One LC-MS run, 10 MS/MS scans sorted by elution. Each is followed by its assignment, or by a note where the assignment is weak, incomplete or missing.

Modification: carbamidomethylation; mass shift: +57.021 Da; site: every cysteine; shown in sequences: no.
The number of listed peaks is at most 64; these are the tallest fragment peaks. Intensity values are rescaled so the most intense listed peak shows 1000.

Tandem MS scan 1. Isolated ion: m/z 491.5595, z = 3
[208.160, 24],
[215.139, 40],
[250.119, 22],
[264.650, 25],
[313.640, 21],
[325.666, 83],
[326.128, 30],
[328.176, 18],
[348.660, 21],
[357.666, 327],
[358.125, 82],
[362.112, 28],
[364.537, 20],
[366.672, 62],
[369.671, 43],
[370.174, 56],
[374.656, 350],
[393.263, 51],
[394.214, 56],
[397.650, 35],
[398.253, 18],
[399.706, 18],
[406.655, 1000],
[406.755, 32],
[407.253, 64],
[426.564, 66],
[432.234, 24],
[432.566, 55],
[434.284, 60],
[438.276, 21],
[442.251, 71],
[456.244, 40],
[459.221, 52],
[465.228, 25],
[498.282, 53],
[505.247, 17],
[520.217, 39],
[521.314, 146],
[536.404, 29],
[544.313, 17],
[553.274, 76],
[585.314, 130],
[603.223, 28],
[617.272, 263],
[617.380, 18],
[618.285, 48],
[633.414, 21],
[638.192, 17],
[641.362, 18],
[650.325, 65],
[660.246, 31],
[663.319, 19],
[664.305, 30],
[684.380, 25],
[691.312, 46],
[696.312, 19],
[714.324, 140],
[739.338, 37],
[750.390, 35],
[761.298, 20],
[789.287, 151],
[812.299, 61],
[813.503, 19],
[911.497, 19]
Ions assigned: 328.176 [y2 +M[+15.9949]R[+6.0201]]; 498.282 [y4 +GL]; 585.314 [y5 +S]; 684.380 [y6 +V]; 603.223 [b5]; 660.246 [b6 +G]; 789.287 [b7 +E]; 434.284 [y4-CH4SO]; 521.314 [y5-CH4SO]; 505.247 [b5-H3PO4]; 691.312 [b7-H3PO4]; 761.298 [a7]
Assignment: SR[+6.0201]S[+79.9663]GEGEVSGLM[+15.9949]R[+6.0201] [low] or S[+79.9663]R[+6.0201]SGEGEVSGLM[+15.9949]R[+6.0201] [low]
The site of the modification is ambiguous.
From protein: Transcription intermediary factor 1-beta (TRIM28, Q13263)

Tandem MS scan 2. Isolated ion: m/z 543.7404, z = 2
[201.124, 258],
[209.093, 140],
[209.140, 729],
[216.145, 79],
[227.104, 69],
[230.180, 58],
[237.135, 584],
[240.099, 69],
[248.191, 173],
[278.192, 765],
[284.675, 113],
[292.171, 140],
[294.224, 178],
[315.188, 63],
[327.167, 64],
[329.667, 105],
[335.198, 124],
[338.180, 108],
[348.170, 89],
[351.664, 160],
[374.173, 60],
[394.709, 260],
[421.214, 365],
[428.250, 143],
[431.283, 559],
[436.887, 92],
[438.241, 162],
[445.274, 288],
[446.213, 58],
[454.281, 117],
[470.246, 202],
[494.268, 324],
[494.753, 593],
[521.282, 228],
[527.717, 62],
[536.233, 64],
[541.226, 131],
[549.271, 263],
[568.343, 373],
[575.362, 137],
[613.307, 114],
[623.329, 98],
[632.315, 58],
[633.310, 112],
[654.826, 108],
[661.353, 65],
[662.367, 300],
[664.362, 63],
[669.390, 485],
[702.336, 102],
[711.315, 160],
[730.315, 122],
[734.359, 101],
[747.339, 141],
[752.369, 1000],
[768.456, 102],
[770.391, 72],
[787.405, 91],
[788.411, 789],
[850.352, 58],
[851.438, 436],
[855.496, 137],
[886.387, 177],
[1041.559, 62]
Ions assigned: 278.192 [y2 +PR[+6.0201]]; 850.352 [y6]; 237.135 [b2 +HV]; 623.329 [y5-H3PO4]; 752.369 [y6-H3PO4]; 851.438 [y7-H3PO4]; 348.170 [b3-H2O]; 711.315 [b6-H3PO4]; 209.140 [a2]; 338.180 [a3]; 494.753 [precursor-H3PO4²⁺]
Assignment: HVEEFS[+79.9663]PR[+6.0201] [very high]
Precursor mass error: +2.2 ppm | Intensity explained: 34% | Cleavages seen: 2 of 7 | From protein: DNA replication licensing factor MCM6 (MCM6, Q14566)

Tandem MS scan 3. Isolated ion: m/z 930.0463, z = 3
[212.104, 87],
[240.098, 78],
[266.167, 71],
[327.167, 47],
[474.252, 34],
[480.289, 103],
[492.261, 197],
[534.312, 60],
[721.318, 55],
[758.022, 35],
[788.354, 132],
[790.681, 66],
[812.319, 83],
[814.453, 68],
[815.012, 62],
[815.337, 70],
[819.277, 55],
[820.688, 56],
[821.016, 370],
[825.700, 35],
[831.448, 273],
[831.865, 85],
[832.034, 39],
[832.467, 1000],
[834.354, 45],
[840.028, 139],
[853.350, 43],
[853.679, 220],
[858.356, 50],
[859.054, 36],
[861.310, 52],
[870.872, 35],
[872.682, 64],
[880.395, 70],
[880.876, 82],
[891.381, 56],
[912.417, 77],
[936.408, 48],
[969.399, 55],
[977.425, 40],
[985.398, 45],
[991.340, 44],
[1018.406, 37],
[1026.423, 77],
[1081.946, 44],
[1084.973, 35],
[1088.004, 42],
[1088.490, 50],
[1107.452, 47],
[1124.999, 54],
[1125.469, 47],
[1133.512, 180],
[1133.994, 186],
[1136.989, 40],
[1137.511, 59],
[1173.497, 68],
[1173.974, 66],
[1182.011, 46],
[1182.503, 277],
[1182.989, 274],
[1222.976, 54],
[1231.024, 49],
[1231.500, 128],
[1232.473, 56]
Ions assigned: 266.167 [y2 +DK[+4.0251]]; 492.261 [y4 +PE]; 819.277 [y6 +CS[+79.9663]]; 991.340 [y8 +GD]; 861.310 [y15²⁺]; 1018.406 [y18²⁺ +SNI]; 1231.500 [y22²⁺]; 853.679 [y23³⁺ +P]; 872.682 [y24³⁺ +G]; 327.167 [b4]; 474.252 [y4-H2O]; 721.318 [y6-H3PO4]; 812.319 [y15-H3PO4²⁺]; 969.399 [y18-H3PO4²⁺]; 1026.423 [y19-H3PO4²⁺]; 1173.974 [y21-H2O²⁺]; 1182.503 [y22-H3PO4²⁺]; 1222.976 [y22-NH3²⁺]; 1231.024 [y23-H3PO4²⁺]; 212.104 [b3-H2O]; 936.408 [b10-H2O]
Assignment: ATGPPSQNSNIGTGR[+6.0201]GS[+79.9663]EGDCS[+79.9663]PEDK[+4.0251] [moderate] or ATGPPSQNSNIGT[+79.9663]GR[+6.0201]GSEGDCS[+79.9663]PEDK[+4.0251] [very low]
The site of the modification is ambiguous.
From protein: G patch domain-containing protein 8 (GPATCH8, Q9UKJ3)

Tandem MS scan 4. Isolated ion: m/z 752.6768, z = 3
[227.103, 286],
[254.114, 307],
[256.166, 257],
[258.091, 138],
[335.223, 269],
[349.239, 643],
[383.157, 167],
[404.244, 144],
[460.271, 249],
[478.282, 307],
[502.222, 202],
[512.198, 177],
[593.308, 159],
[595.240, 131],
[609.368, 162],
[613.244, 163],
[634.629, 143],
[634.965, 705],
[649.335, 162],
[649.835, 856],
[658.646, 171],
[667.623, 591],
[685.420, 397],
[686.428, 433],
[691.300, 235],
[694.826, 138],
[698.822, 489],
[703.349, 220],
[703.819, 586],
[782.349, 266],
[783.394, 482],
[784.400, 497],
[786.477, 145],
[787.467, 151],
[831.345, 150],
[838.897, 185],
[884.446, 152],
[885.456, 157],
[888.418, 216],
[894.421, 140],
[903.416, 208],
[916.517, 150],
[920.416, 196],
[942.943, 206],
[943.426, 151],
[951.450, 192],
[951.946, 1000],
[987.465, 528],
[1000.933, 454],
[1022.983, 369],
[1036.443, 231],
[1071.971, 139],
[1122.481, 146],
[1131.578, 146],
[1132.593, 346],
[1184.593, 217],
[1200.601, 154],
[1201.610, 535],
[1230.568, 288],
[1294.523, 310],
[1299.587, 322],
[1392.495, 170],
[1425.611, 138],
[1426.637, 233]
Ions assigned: 349.239 [y3 +PTK[+4.0251]]; 478.282 [y4 +E]; 593.308 [y5 +D]; 1392.495 [y12]; 831.345 [y14²⁺ +HK[+4.0251]]; 1000.933 [y17²⁺ +PEL]; 667.623 [y17³⁺]; 1036.443 [y18²⁺ +A]; 691.300 [y18³⁺]; 1071.971 [y19²⁺ +A]; 256.166 [b3 +IAA]; 460.271 [y4-H2O]; 920.416 [y8-H3PO4]; 1122.481 [y10-H3PO4]; 1294.523 [y12-H3PO4]; 1426.637 [y13-H3PO4]; 782.349 [y14-H3PO4²⁺]; 838.897 [y15-H3PO4²⁺]; 903.416 [y16-H3PO4²⁺]; 951.946 [y17-H3PO4²⁺]; 987.465 [y18-H3PO4²⁺]; 1022.983 [y19-H3PO4²⁺]; 609.368 [int(PELHK[+4.0251])]
Assignment: IAAPELHK[+4.0251]GDSDS[+79.9663]EEDEPTK[+4.0251] [high] or IAAPELHK[+4.0251]GDS[+79.9663]DSEEDEPTK[+4.0251] [very low]
The site of the modification is ambiguous.
Precursor mass error: +0.2 ppm | Intensity explained: 39% | Cleavages seen: 8 of 19 | From protein: Proline-rich protein PRCC (PRCC, Q92733)

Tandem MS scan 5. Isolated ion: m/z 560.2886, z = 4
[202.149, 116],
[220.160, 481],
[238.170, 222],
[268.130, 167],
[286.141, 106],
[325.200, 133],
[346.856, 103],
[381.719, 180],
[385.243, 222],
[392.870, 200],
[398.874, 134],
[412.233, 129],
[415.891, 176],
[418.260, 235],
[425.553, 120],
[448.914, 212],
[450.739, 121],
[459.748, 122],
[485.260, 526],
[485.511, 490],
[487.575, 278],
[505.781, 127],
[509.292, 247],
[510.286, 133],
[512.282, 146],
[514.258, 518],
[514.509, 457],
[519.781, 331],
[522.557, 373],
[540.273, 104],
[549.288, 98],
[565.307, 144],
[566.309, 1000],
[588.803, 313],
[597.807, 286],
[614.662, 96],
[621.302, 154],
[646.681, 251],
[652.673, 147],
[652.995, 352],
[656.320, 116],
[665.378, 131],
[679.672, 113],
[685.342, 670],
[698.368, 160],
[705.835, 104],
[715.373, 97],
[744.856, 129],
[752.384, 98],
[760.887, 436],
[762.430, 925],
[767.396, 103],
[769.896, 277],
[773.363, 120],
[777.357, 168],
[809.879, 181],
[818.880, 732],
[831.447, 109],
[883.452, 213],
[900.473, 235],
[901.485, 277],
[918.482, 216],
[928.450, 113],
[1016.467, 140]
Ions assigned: 238.170 [y2 +SK[+4.0251]]; 325.200 [y3 +S]; 412.233 [y4 +S]; 509.292 [y5 +P]; 566.309 [y6 +G]; 665.378 [y7 +V]; 762.430 [y8 +P]; 381.719 [y8²⁺]; 1016.467 [y10 +SS[+79.9663]]; 705.835 [y14²⁺]; 818.880 [y16²⁺ +PE]; 928.450 [y18²⁺ +SK[+4.0251]]; 652.995 [y19³⁺ +T]; 685.342 [y20³⁺ +P]; 514.258 [y20⁴⁺]; 220.160 [y2-H2O]; 549.288 [y6-NH3]; 831.447 [y9-H3PO4]; 918.482 [y10-H3PO4]; 459.748 [y10-H3PO4²⁺]; 769.896 [y16-H3PO4²⁺]; 809.879 [y16-H2O²⁺]; 268.130 [int(PTS-H2O)]; 286.141 [int(PTS)]; 418.260 [int(PTSK[+4.0251])]; 621.302 [int(PEGSLH)]; 514.509 [y20⁴⁺ 13C]
Assignment: ALPTSK[+4.0251]PEGSLHSS[+79.9663]PVGPSSSK[+4.0251] [moderate] or ALPTSK[+4.0251]PEGSLHS[+79.9663]SPVGPSSSK[+4.0251] [very low]
The site of the modification is ambiguous.
From protein: Zinc finger CCCH domain-containing protein 4 (ZC3H4, Q9UPT8)

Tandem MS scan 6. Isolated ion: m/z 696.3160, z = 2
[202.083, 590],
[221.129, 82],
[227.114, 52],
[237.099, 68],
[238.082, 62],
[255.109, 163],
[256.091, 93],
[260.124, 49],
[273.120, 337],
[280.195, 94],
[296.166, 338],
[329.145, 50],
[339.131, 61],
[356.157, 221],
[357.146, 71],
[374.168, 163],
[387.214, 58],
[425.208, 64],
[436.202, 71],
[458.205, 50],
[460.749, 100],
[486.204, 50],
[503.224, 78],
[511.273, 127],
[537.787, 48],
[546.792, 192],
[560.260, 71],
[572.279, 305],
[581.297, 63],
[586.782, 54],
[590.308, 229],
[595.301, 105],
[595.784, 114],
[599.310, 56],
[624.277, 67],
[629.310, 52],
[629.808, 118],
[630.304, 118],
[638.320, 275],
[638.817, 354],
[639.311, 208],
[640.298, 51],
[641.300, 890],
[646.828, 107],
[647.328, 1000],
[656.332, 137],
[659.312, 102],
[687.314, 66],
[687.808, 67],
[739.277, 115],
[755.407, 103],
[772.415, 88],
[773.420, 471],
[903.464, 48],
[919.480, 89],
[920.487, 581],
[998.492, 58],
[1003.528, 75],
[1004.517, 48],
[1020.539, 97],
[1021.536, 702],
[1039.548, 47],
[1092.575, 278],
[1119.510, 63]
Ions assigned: 296.166 [y2 +DR[+6.0201]]; 425.208 [y3 +E]; 572.279 [y4 +F]; 739.277 [y5 +S[+79.9663]]; 436.202 [y6²⁺ +K[+4.0251]]; 1119.510 [y8 +TF]; 560.260 [y8²⁺]; 595.784 [y9²⁺ +A]; 202.083 [b2 +NS]; 273.120 [b3 +A]; 374.168 [b4 +T]; 641.300 [y5-H3PO4]; 773.420 [y6-H3PO4]; 387.214 [y6-H3PO4²⁺]; 920.487 [y7-H3PO4]; 460.749 [y7-H3PO4²⁺]; 1021.536 [y8-H3PO4]; 511.273 [y8-H3PO4²⁺]; 1092.575 [y9-H3PO4]; 546.792 [y9-H3PO4²⁺]; 590.308 [y10-H3PO4²⁺]; 255.109 [b3-H2O]; 256.091 [b3-NH3]; 356.157 [b4-H2O]; 503.224 [b5-H2O]; 998.492 [b9-H3PO4]; 647.328 [precursor-H3PO4²⁺]; 687.314 [precursor-H2O²⁺]; 687.808 [precursor-NH3²⁺]; 260.124 [int(SAT)]; 280.195 [int(FK[+4.0251])]
Assignment: NSATFK[+4.0251]S[+79.9663]FEDR[+6.0201] [very high]
Precursor mass error: +0.8 ppm | Intensity explained: 72% | Cleavages seen: 8 of 10 | From protein: Tumor protein D54 (TPD52L2, O43399)

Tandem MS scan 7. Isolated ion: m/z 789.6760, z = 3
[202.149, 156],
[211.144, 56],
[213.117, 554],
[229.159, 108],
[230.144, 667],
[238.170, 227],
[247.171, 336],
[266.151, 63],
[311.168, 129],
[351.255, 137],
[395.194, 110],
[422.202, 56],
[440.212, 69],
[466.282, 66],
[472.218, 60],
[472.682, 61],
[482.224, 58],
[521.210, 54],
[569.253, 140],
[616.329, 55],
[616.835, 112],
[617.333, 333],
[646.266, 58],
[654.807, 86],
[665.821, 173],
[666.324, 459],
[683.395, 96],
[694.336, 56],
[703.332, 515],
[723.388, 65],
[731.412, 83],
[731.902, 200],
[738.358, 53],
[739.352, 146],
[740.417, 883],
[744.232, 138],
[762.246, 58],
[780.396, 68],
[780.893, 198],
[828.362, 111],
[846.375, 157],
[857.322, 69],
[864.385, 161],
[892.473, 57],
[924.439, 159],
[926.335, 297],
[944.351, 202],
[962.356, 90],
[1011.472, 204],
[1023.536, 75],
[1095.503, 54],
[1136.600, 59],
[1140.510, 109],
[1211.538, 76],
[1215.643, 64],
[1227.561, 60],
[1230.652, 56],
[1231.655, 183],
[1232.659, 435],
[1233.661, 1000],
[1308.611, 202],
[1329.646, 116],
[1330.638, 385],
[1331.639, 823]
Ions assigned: 311.168 [y2 +CK[+4.0251]]; 440.212 [y3 +E]; 569.253 [y4 +E]; 739.352 [y6 +AV]; 924.439 [y8 +GQ]; 1011.472 [y9 +S]; 1140.510 [y10 +E]; 1211.538 [y11 +A]; 1308.611 [y12 +P]; 654.807 [y12²⁺]; 703.332 [y13²⁺ +P]; 762.246 [b6]; 962.356 [b8 +IS]; 422.202 [y3-H2O]; 744.232 [b6-H2O]; 857.322 [b7-H2O]; 864.385 [b8-H3PO4]; 944.351 [b8-H2O]; 472.682 [b8-H2O²⁺]; 521.210 [b9-H2O²⁺]; 266.151 [int(PPA)]; 395.194 [int(PPAE)]; 482.224 [int(PPAES)]
Assignment: EQS[+79.9663]HAEISPPAESGQAVEECK[+4.0251] [very high]
Precursor mass error: +1.1 ppm | Intensity explained: 24% | Cleavages seen: 11 of 20 | From protein: A-kinase anchor protein 12 (AKAP12, Q02952)

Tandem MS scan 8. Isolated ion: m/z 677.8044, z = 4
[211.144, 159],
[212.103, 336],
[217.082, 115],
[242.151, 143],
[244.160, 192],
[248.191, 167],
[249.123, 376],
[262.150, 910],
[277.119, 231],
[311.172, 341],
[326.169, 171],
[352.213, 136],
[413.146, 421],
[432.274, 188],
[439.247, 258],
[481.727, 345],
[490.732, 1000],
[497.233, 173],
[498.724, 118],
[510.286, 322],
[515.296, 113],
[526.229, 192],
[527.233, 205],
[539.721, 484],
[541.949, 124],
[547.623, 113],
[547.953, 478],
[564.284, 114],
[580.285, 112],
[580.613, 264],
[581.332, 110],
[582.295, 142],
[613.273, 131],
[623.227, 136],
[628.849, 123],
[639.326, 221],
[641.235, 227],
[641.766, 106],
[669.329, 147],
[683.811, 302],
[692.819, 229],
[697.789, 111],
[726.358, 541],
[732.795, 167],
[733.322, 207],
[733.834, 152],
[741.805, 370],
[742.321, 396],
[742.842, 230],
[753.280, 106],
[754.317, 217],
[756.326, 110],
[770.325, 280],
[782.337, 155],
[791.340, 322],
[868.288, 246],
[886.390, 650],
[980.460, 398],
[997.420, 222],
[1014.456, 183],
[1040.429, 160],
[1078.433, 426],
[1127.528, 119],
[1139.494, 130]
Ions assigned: 352.213 [y3 +SNK[+4.0251]]; 439.247 [y4 +S]; 510.286 [y5 +A]; 639.326 [y6 +E]; 726.358 [y7 +S]; 886.390 [y8 +C]; 1014.456 [y9 +Q]; 1127.528 [y10 +L]; 613.273 [y16³⁺]; 741.805 [b12²⁺]; 791.340 [b13²⁺ +V]; 997.420 [y9-NH3]; 498.724 [y9-H2O²⁺]; 244.160 [b2-H2O]; 692.819 [b12-H3PO4²⁺]; 732.795 [b12-H2O²⁺]; 782.337 [b13-H2O²⁺]
Assignment: EK[+4.0251]T[+79.9663]PPFSHCDQAVLQCSEASSNK[+4.0251] [moderate] or EK[+4.0251]TPPFS[+79.9663]HCDQAVLQCSEASSNK[+4.0251] [very low]
The site of the modification is ambiguous.
From protein: A-kinase anchor protein 11 (AKAP11, Q9UKA4)

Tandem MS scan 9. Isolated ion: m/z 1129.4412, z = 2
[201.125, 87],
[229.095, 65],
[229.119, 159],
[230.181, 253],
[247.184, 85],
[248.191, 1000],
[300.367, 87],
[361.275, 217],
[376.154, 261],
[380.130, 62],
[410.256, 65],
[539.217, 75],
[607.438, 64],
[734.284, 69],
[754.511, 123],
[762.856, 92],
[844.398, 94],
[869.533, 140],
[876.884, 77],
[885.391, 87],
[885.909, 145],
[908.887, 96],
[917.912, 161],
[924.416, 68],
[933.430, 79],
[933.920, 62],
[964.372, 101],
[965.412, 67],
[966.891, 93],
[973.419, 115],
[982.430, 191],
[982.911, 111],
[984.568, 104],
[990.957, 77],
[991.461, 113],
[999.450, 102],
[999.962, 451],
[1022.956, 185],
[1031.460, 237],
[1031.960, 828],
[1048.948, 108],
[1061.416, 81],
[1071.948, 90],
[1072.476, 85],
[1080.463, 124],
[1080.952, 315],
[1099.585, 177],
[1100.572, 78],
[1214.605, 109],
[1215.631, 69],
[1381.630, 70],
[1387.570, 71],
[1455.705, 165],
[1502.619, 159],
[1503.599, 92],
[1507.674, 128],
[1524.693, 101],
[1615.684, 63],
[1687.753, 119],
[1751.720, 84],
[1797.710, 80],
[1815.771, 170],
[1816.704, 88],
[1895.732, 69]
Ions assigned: 410.256 [y4]; 1387.570 [y12]; 1502.619 [y13 +D]; 1615.684 [y14 +L]; 1080.463 [precursor-H3PO4²⁺]
Assignment: GGTMT[+79.9663]DLDEQEDESMETTGK[+4.0251] [very low] or GGT[+79.9663]MTDLDEQEDESMETTGK[+4.0251] [very low]
The site of the modification is ambiguous.

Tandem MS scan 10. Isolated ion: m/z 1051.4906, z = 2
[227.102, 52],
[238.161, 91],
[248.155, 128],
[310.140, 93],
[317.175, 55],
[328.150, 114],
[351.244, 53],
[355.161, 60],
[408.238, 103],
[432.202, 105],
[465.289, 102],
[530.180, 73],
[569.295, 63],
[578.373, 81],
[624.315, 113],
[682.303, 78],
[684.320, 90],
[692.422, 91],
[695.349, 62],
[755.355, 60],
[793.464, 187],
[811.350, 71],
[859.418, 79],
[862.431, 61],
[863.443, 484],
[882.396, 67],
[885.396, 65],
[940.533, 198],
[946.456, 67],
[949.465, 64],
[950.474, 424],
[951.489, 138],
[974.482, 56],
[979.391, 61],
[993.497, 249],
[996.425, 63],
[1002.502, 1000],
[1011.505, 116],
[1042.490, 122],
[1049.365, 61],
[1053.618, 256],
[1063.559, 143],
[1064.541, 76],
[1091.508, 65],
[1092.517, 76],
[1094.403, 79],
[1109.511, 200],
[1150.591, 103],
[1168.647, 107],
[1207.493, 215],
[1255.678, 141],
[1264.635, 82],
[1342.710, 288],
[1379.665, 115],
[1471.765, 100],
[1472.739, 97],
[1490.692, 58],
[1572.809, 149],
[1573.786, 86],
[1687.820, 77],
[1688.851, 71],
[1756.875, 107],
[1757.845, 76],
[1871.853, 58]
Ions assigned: 238.161 [y2 +GR[+6.0201]]; 351.244 [y3 +L]; 465.289 [y4 +N]; 578.373 [y5 +L]; 692.422 [y6 +N]; 793.464 [y7 +T]; 940.533 [y8 +F]; 1053.618 [y9 +L]; 1168.647 [y10 +D]; 1255.678 [y11 +S]; 1342.710 [y12 +S]; 1471.765 [y13 +E]; 1572.809 [y14 +T]; 1687.820 [y15 +D]; 248.155 [b2 +K[+4.0251]D]; 530.180 [b4 +S[+79.9663]D]; 1049.365 [b9]; 317.175 [b3-H3PO4]; 432.202 [b4-H3PO4]; 1002.502 [precursor-H3PO4²⁺]; 1042.490 [precursor-H2O²⁺]
Assignment: K[+4.0251]DS[+79.9663]DTESSDLFTNLNLGR[+6.0201] [very high]
Precursor mass error: +2.7 ppm | Intensity explained: 43% | Cleavages seen: 15 of 17 | From protein: Zinc finger protein 330 (ZNF330, Q9Y3S2)

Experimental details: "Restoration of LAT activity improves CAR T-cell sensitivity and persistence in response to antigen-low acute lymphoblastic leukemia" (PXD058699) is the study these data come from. The origin of the sample is Homo sapiens. Sample details: strain: Jurkat (CD22BBz CAR clone) co-incubated with NALM6; material: cells; time: 15 min co-incubation; extract: phosphopeptides (TiO2 and Fe-NTA enrichment); fraction: high pH fraction 6. Digestion was done with trypsin. Instrument = Q Exactive HF-X; fragmentation = HCD.